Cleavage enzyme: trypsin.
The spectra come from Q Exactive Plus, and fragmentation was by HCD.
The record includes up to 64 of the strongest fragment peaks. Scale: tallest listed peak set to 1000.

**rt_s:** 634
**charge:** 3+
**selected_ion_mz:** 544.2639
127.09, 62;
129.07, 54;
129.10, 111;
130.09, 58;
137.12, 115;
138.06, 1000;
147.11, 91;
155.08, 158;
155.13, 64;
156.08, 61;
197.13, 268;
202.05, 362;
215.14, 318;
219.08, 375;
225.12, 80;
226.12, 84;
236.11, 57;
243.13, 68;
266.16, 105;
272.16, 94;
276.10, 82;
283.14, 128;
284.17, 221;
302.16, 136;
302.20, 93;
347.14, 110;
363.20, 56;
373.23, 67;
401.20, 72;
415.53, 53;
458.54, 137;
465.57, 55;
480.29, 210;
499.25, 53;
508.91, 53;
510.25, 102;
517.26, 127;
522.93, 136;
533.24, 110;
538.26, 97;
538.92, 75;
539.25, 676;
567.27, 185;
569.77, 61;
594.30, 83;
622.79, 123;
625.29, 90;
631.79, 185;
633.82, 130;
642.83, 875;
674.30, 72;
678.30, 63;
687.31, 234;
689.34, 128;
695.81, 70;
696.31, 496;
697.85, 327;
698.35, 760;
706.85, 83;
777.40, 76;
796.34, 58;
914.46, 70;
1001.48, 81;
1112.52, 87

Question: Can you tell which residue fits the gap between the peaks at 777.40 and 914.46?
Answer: Delta = 137.06; match: histidine (H) (residue mass 137.06).

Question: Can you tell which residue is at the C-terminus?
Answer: Residue: lysine (K).

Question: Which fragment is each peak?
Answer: y1-H2O at 129.10; y1-NH3 at 130.09; y1 at 147.11; b2-CH4SO at 155.08; b2 at 219.08; y2-H2O at 266.16; b3-CH4SO at 283.14; y2 at 284.17; b3 at 347.14; prec-CH4SO³⁺ at 522.93; prec-H2O³⁺ at 538.26; y10²⁺ at 594.30; y11-H2O²⁺ at 633.82; y11²⁺ at 642.83; b12²⁺ at 674.30; y12-H2O²⁺ at 697.85; y12-NH3²⁺ at 698.35; y12²⁺ at 706.85; y6 at 777.40; y7 at 914.46

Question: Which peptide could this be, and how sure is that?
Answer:
#1 AM[Oxidation]QPTTAHNEHIHK - 99%

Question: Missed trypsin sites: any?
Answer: It has none.

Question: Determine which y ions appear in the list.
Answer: y1, y2, y6, y7, y10, y11 and y12.